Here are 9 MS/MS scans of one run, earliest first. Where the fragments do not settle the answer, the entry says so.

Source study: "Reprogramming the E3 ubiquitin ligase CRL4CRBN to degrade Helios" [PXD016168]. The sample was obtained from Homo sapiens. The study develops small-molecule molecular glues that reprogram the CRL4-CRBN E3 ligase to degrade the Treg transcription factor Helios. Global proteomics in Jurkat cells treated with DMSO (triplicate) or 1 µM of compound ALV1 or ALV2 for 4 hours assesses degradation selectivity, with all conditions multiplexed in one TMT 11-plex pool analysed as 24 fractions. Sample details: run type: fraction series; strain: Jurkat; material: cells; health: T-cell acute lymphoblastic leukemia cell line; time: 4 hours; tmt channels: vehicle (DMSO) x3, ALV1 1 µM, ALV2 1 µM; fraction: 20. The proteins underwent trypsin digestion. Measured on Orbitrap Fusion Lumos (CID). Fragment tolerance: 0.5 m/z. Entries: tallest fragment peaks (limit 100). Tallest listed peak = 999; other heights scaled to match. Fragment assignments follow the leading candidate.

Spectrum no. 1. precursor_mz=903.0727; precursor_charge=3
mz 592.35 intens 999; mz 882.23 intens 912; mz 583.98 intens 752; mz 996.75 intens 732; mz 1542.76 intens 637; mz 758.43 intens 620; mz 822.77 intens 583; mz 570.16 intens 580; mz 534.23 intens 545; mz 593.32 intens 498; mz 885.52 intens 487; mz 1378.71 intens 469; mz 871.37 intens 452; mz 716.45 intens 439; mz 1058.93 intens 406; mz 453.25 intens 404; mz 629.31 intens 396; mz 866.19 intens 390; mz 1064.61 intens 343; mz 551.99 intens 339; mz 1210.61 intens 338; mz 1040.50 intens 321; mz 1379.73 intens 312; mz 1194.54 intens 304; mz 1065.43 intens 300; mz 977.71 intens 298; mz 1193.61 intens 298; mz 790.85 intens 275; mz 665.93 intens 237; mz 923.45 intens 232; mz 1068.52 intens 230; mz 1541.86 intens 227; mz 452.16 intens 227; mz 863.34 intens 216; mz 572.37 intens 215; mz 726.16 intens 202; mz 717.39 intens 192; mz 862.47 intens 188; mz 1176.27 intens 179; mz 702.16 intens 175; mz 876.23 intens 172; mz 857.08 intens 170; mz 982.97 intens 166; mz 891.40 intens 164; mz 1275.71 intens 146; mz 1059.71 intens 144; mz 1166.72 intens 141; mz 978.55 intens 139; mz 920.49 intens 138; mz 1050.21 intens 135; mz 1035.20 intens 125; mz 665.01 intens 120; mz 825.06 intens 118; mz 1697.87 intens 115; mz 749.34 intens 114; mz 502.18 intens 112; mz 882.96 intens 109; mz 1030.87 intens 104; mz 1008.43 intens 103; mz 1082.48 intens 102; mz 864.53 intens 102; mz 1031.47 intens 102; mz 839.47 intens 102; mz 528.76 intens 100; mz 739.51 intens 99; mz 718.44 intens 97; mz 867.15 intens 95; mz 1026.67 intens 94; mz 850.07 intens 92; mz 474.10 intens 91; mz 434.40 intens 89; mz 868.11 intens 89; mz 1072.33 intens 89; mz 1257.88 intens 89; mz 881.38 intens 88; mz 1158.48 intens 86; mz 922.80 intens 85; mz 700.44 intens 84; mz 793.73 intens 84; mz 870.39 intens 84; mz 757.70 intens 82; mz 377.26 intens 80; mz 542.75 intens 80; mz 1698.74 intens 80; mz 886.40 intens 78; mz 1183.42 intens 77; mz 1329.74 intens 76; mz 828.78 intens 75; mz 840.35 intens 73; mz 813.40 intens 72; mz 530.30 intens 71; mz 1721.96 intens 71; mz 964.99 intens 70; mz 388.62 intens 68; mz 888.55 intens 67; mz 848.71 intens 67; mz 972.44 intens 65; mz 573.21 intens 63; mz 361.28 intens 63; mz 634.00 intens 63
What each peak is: 572.37 y5, 629.31 y6, 716.45 y7, 920.49 y9, 1064.61 y11, 1193.61 y12, 1378.71 y14, 1541.86 y15, 1697.87 y17, 1058.93 y21²⁺, 592.35 b3, 534.23 b8²⁺, 583.98 b9²⁺, 1329.74 b10, 822.77 b13²⁺, 866.19 b14²⁺, 996.75 b17²⁺, 1068.52 b19²⁺, 813.40 b13-H2O²⁺, 857.08 b14-H2O²⁺, 885.52 b15-H2O²⁺, 922.80 y18²⁺ or b16²⁺, 1166.72 b9 or y23-H2O²⁺, 573.21 y5 M+1, 593.32 b3 M+1, 717.39 y7 M+1, 1379.73 y14 M+1, 1698.74 y17 M+1
Leading candidate: [TMT6plex]-QD[Dehydrated]HPSSM[Oxidation]GVYGQESGGFSGPGENR, probability 0.75; [TMT6plex]-QDHPS[Dehydrated]SM[Oxidation]GVYGQESGGFSGPGENR, probability 0.05; none of these, probability 0.20
Same sequence; the site is what is uncertain.
Species: Homo sapiens

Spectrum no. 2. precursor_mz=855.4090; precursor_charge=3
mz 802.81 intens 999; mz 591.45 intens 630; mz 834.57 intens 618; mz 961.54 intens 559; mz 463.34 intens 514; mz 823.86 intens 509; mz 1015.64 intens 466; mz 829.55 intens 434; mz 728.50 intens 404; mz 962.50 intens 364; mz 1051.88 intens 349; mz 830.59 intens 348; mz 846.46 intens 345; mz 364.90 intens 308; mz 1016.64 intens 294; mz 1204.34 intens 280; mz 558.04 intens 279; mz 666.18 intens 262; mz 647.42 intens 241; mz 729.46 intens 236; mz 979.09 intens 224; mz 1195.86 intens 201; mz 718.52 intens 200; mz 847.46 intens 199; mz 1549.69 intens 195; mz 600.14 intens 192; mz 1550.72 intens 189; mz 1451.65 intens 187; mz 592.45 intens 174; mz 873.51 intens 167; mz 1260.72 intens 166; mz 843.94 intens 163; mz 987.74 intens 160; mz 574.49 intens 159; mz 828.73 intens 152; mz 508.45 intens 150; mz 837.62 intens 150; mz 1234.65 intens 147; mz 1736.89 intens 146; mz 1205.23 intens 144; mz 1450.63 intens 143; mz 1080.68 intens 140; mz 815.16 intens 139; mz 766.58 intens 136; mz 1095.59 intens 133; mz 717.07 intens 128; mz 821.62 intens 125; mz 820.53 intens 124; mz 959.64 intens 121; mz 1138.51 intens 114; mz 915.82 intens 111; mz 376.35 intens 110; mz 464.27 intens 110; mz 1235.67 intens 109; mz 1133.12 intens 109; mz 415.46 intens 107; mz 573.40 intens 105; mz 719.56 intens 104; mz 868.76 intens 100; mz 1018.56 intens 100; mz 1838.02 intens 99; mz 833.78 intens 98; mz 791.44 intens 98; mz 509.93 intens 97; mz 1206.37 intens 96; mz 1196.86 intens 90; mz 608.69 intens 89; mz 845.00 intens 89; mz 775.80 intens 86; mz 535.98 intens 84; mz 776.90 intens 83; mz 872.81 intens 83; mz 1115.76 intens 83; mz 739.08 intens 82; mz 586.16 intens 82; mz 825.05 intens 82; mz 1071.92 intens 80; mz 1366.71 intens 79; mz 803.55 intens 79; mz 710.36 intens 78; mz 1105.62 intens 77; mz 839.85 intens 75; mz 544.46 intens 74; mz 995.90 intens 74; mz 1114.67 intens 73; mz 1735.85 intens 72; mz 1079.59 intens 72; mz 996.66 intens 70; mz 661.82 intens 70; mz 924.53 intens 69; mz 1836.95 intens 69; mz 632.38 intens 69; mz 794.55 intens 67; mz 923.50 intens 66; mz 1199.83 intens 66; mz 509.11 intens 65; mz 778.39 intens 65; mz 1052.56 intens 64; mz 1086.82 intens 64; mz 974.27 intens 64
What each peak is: 376.35 y1, 463.34 y2, 591.45 y3, 728.50 y4, 364.90 y4²⁺, 829.55 y5, 415.46 y5²⁺, 1015.64 y6, 508.45 y6²⁺, 1114.67 y7, 558.04 y7²⁺, 666.18 y9²⁺, 802.81 y12²⁺, 959.64 y15²⁺, 647.42 b3, 718.52 b4, 846.46 b5, 961.54 b6, 1018.56 b7, 1105.62 b8, 1234.65 b9, 1450.63 b11, 1549.69 b12, 1735.85 b13, 868.76 b13²⁺, 1836.95 b14, 987.74 b15²⁺, 1051.88 b16²⁺, 573.40 y3-H2O, 717.07 b11-H2O²⁺, 766.58 b12-H2O²⁺, 464.27 y2 M+1, 592.45 y3 M+1, 719.56 b4 M+1, 729.46 y4 M+1, 847.46 b5 M+1, 962.50 b6 M+1, 1016.64 y6 M+1, 1235.67 b9 M+1, 1550.72 b12 M+1
Leading candidate: [TMT6plex]-C[Carbamidomethyl]QEAQN[Deamidated]GSESEVWTHQSK[TMT6plex], probability 0.95
Error: +1.4 ppm; Share of listed intensity explained: 56%; Species: Homo sapiens; Residues the ladder does not order: C1-E3, S10-E11

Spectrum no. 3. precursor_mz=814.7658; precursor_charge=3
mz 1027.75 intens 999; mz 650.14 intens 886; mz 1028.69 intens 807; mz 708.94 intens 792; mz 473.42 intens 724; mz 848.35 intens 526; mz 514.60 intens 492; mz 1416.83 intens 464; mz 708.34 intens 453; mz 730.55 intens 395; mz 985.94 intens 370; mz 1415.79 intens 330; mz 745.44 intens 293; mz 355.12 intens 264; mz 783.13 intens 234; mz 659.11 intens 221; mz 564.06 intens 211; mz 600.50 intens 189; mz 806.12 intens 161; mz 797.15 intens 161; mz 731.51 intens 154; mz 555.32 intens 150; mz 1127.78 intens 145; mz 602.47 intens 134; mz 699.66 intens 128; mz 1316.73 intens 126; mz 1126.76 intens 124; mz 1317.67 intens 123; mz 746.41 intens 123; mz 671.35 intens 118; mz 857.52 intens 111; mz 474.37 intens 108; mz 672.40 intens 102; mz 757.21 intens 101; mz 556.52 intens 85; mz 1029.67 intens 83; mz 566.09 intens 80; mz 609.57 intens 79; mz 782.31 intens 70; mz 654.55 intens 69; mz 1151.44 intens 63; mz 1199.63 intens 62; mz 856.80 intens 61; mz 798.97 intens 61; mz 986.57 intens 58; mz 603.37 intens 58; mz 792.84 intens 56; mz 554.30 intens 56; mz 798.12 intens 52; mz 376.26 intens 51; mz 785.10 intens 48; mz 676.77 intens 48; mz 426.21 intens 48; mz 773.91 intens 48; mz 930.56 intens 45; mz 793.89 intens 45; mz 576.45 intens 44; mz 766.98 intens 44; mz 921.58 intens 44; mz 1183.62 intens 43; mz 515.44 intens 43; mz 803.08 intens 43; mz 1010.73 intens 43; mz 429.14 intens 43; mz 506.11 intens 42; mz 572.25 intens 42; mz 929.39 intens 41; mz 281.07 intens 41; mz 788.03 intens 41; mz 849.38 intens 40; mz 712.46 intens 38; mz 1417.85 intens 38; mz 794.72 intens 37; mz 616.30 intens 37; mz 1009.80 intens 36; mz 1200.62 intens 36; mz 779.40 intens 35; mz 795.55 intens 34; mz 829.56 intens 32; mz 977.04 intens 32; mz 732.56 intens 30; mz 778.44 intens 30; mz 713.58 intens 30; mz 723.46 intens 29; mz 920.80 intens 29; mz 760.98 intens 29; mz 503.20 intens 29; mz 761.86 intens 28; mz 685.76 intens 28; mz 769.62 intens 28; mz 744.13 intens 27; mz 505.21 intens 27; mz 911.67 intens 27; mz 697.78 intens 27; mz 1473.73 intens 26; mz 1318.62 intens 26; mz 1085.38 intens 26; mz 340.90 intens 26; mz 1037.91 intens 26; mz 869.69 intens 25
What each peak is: 473.42 y2, 602.47 y3, 730.55 y4, 829.56 y5, 930.56 y6, 1027.75 y7, 514.60 y7²⁺, 1126.76 y8, 564.06 y8²⁺, 616.30 b3, 745.44 b4, 1316.73 b11, 659.11 b11²⁺, 1415.79 b12, 708.34 b12²⁺, 757.21 b13²⁺, 985.94 b17²⁺, 712.46 y4-H2O, 1199.63 b10-H2O, 600.50 b10-H2O²⁺, 650.14 b11-H2O²⁺, 699.66 b12-H2O²⁺, 848.35 b15-H2O²⁺, 474.37 y2 M+1, 603.37 y3 M+1, 731.51 y4 M+1, 746.41 b4 M+1, 1028.69 y7 M+1, 1317.67 b11 M+1
Leading candidate: [TMT6plex]-EQQ[Deamidated]EPSSGGSVVPTVQEPK[TMT6plex], probability 0.50; [TMT6plex]-EQ[Deamidated]QEPSSGGSVVPTVQEPK[TMT6plex], probability 0.45
Same sequence; the site is what is uncertain.
Species: Homo sapiens

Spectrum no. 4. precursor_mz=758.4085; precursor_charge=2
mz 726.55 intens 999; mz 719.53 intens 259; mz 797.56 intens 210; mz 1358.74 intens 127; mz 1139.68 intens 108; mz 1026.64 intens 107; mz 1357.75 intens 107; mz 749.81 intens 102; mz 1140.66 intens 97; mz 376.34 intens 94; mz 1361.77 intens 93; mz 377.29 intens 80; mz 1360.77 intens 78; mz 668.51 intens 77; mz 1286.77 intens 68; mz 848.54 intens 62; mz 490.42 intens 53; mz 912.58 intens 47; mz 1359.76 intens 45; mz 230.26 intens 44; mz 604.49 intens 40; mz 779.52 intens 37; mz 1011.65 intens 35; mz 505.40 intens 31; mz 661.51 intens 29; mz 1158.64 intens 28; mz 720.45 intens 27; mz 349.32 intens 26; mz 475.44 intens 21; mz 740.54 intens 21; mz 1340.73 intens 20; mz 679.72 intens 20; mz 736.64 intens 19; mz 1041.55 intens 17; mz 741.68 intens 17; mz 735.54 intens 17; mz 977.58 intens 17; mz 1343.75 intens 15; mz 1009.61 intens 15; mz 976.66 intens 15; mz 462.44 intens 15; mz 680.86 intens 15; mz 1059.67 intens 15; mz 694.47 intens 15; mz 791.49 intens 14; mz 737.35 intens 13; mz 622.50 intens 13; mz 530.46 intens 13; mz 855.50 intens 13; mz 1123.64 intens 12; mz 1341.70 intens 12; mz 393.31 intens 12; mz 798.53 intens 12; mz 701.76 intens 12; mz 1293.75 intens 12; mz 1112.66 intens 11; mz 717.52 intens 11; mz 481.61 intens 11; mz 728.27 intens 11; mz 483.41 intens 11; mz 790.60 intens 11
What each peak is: 376.34 y1, 505.40 y2, 668.51 y3, 797.56 y4, 912.58 y5, 1026.64 y6, 1139.68 y7, 490.42 b2, 604.49 b3, 719.53 b4, 848.54 b5, 1011.65 b6, 1140.66 b7, 779.52 y4-H2O, 349.32 a1, 749.81 precursor-H2O²⁺, 720.45 b4 M+1, 798.53 y4 M+1
Leading candidate: [TMT6plex]-FINDQ[Deamidated]YEK[TMT6plex], probability 0.99
Error: +0.1 ppm; Share of listed intensity explained: 40%; Species: Homo sapiens; Residues the ladder does not order: none

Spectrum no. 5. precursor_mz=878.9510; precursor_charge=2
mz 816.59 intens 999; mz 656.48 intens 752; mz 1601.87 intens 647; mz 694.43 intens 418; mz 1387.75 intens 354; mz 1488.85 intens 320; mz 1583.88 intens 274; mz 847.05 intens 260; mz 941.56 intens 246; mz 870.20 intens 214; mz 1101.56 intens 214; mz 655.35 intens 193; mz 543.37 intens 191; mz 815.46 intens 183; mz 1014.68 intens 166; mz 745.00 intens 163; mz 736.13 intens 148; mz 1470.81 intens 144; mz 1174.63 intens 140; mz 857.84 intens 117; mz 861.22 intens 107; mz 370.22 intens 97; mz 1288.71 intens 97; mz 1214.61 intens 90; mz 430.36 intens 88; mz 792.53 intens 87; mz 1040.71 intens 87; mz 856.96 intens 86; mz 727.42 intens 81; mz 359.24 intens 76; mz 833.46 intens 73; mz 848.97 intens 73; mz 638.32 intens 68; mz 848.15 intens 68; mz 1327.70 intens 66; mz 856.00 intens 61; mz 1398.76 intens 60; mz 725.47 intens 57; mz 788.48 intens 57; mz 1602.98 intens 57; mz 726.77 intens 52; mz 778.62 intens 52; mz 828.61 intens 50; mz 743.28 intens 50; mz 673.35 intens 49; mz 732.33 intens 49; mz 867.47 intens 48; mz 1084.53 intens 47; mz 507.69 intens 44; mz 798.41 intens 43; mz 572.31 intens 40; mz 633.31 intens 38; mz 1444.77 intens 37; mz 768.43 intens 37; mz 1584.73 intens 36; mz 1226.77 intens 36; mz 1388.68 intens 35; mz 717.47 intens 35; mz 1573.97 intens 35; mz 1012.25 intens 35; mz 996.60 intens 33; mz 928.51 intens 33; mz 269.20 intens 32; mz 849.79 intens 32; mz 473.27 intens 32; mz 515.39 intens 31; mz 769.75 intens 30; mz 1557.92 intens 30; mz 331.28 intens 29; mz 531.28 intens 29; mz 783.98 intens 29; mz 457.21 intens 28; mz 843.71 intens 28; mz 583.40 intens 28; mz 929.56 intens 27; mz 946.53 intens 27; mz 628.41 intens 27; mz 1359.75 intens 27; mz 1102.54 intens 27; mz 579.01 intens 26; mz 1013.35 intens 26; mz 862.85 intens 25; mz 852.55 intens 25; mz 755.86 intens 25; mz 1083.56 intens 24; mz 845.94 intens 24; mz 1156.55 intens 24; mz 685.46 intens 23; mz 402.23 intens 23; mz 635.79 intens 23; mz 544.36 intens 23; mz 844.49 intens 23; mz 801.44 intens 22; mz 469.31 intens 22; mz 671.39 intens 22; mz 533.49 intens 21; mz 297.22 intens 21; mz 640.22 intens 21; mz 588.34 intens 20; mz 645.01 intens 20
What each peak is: 269.20 y2, 370.22 y3, 469.31 y4, 583.40 y5, 941.56 y8, 1101.56 y9, 1214.61 y10, 1327.70 y11, 1398.76 y12, 359.24 b1, 430.36 b2, 543.37 b3, 656.48 b4, 816.59 b5, 1014.68 b7, 1174.63 b8, 1288.71 b9, 1387.75 b10, 1488.85 b11, 1601.87 b12, 725.47 y6-H2O, 1083.56 y9-H2O, 1084.53 y9-NH3, 655.35 y11-H2O²⁺, 798.41 b5-H2O, 996.60 b7-H2O, 1156.55 b8-H2O, 1470.81 b11-H2O, 1583.88 b12-H2O, 331.28 a1, 402.23 a2, 515.39 a3, 628.41 a4, 788.48 a5, 1359.75 a10, 870.20 precursor-H2O²⁺, 544.36 b3 M+1, 1102.54 y9 M+1, 1388.68 b10 M+1, 1584.73 b12-H2O M+1, 1602.98 b12 M+1
Leading candidate: [TMT6plex]-EALIC[Carbamidomethyl]PTC[Carbamidomethyl]NVTIH, probability 0.99
Error: +1.4 ppm; Share of listed intensity explained: 64%; Species: Homo sapiens; Cleavage: one end was not made by the enzyme; Residues the ladder does not order: P6-T7

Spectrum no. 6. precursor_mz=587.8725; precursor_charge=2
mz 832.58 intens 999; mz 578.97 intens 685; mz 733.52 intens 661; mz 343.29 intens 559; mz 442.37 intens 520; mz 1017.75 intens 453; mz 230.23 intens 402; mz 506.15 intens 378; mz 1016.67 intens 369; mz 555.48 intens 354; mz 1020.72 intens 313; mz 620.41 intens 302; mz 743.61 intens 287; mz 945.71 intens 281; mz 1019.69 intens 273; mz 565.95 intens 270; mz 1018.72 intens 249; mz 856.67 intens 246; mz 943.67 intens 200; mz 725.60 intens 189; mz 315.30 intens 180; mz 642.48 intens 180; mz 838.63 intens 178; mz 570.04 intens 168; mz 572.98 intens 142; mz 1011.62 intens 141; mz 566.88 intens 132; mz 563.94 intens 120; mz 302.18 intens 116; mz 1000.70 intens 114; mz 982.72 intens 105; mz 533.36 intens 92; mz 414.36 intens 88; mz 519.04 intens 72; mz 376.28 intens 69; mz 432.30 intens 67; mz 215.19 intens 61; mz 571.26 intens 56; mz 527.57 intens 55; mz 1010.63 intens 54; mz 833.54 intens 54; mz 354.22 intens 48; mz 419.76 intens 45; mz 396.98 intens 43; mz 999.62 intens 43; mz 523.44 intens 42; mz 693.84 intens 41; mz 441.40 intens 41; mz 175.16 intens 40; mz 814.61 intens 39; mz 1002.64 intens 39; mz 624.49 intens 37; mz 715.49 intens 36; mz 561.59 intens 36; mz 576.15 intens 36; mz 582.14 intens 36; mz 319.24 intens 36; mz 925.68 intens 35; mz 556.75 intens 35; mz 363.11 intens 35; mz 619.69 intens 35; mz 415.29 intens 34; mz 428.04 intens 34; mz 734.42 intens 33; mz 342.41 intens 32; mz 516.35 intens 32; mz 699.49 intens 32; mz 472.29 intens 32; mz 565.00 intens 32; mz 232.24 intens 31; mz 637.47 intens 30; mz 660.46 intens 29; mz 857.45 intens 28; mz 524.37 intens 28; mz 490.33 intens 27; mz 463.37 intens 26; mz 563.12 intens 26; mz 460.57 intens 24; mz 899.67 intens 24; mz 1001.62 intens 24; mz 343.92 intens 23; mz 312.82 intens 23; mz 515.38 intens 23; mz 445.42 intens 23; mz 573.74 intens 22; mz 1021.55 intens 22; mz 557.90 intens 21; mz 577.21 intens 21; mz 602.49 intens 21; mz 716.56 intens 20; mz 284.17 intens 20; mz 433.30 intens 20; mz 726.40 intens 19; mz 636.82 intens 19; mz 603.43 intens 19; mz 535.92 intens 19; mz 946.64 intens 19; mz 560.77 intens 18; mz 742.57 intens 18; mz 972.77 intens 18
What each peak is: 175.16 y1, 232.24 y2, 319.24 y3, 432.30 y4, 533.36 y5, 620.41 y6, 733.52 y7, 832.58 y8, 343.29 b1, 442.37 b2, 555.48 b3, 642.48 b4, 743.61 b5, 856.67 b6, 943.67 b7, 1000.70 b8, 215.19 y2-NH3, 302.18 y3-NH3, 515.38 y5-H2O, 516.35 y5-NH3, 602.49 y6-H2O, 814.61 y8-H2O, 624.49 b4-H2O, 725.60 b5-H2O, 838.63 b6-H2O, 925.68 b7-H2O, 982.72 b8-H2O, 315.30 a1, 414.36 a2, 527.57 a3, 578.97 precursor-H2O²⁺, 433.30 y4 M+1, 726.40 b5-H2O M+1, 734.42 y7 M+1, 833.54 y8 M+1, 1001.62 b8 M+1
Leading candidate: [TMT6plex]-LVLSTLSGR, probability 0.99
Error: +1.7 ppm; Share of listed intensity explained: 56%; Species: Homo sapiens; Residues the ladder does not order: none

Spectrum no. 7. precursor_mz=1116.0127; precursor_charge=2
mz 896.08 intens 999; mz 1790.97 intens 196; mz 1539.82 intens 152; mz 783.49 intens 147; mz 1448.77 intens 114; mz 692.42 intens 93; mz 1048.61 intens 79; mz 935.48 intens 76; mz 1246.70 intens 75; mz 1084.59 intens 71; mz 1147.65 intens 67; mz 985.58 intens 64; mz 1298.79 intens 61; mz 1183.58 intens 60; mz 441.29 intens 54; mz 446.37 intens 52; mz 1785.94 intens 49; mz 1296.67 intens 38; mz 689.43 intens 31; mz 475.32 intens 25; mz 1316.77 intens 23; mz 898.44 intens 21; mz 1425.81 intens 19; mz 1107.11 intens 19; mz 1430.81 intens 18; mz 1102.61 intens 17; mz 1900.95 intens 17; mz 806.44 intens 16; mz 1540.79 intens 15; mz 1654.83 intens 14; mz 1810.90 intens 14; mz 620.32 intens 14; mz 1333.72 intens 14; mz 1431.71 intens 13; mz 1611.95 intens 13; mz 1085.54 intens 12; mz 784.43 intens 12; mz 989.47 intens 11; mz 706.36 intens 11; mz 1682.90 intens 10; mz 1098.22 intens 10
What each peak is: 783.49 y6, 898.44 y7, 985.58 y8, 1084.59 y9, 1183.58 y10, 1296.67 y11, 1539.82 y13, 1785.94 y15, 446.37 b2, 692.42 b4, 806.44 b5, 935.48 b6, 1048.61 b7, 1147.65 b8, 1246.70 b9, 1333.72 b10, 1448.77 b11, 1682.90 b13, 1810.90 b14, 1316.77 b10-NH3, 1430.81 b11-H2O, 784.43 y6 M+1, 1085.54 y9 M+1, 1540.79 y13 M+1
Leading candidate: [TMT6plex]-TDMDNQ[Deamidated]IVVSDYAQMDR, probability 0.90; [TMT6plex]-TDMDN[Deamidated]QIVVSDYAQMDR, probability 0.05
Same sequence; the site is what is uncertain.
Error: +1.1 ppm; Share of listed intensity explained: 46%; Species: Homo sapiens; Residues the ladder does not order: T1-D2, M3-D4, Y12-A13, M15-R17

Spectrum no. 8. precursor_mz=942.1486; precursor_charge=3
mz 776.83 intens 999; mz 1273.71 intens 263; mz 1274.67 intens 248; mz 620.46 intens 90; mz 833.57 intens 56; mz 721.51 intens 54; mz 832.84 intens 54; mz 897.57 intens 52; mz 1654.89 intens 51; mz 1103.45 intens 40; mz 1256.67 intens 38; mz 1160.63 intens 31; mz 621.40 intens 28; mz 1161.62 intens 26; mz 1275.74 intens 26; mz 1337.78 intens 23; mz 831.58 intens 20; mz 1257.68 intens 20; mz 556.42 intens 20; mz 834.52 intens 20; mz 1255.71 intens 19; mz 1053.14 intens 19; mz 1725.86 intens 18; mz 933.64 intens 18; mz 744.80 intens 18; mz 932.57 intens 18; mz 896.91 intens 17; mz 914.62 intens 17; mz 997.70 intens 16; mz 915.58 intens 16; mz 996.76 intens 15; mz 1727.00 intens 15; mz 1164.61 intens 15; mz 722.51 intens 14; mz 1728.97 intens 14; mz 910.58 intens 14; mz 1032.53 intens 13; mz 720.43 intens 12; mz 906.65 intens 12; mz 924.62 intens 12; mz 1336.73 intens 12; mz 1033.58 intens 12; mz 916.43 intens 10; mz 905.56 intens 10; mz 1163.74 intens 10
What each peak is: 620.46 y3, 721.51 y4, 776.83 y12²⁺, 1160.63 b10, 1273.71 b11, 1103.45 b20²⁺, 1256.67 b11-NH3, 621.40 y3 M+1, 722.51 y4 M+1, 1161.62 b10 M+1, 1257.68 b11-NH3 M+1, 1274.67 b11 M+1
Leading candidate: NENPVDYTVQIPPSTTYAITPM[Oxidation]K[TMT6plex], probability 0.90
Error: +1.3 ppm; Share of listed intensity explained: 73%; Species: Homo sapiens; Residues the ladder does not order: N1-Q10, P12-I19, P21-K23

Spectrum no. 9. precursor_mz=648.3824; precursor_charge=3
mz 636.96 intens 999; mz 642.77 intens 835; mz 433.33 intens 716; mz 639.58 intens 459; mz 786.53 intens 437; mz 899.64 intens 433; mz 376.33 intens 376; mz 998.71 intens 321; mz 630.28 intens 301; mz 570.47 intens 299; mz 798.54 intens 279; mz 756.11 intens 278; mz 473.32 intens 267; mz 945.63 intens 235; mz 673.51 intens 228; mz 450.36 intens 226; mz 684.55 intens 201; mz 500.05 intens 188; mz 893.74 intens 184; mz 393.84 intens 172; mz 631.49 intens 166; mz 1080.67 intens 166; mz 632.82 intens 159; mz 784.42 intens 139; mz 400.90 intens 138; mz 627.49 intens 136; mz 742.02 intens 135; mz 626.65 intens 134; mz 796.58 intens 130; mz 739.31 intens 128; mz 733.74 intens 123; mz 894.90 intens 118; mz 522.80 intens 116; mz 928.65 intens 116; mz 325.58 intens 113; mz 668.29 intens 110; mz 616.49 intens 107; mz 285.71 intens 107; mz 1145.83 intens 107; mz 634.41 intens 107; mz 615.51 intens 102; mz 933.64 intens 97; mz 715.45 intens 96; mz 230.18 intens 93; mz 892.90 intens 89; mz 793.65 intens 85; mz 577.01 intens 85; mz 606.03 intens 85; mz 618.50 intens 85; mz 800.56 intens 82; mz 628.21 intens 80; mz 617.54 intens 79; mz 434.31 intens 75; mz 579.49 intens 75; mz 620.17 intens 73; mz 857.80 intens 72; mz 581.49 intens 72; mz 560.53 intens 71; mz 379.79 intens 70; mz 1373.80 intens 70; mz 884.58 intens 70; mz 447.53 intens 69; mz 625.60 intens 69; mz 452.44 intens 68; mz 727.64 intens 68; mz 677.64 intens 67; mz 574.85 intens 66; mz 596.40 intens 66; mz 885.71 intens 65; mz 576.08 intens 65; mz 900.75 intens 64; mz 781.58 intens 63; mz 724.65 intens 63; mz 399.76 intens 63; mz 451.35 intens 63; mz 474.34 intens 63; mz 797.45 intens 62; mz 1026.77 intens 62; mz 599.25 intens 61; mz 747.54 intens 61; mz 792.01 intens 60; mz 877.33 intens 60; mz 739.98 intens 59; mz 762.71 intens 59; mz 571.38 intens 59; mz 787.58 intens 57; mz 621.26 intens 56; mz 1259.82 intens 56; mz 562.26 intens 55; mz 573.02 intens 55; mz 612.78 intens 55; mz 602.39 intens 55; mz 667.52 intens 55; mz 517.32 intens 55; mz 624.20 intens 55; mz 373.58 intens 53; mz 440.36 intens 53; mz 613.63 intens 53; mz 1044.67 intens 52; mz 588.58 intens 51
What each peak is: 376.33 y1, 433.33 y2, 570.47 y3, 684.55 y4, 798.54 y5, 399.76 y5²⁺, 945.63 y6, 473.32 y6²⁺, 1044.67 y7, 522.80 y7²⁺, 579.49 y8²⁺, 792.01 y12²⁺, 602.39 b3, 673.51 b4, 786.53 b5, 393.84 b5²⁺, 899.64 b6, 450.36 b6²⁺, 998.71 b7, 500.05 b7²⁺, 1145.83 b8, 1259.82 b9, 630.28 b9²⁺, 1373.80 b10, 756.11 b11²⁺, 784.42 b12²⁺, 667.52 y4-NH3, 781.58 y5-NH3, 642.77 precursor-H2O³⁺, 434.31 y2 M+1, 571.38 y3 M+1, 787.58 b5 M+1, 900.75 b6 M+1
Leading candidate: [TMT6plex]-MIQAILVFNNHGK[TMT6plex], probability 0.99
Error: +1.3 ppm; Share of listed intensity explained: 50%; Species: Homo sapiens; Residues the ladder does not order: I2-Q3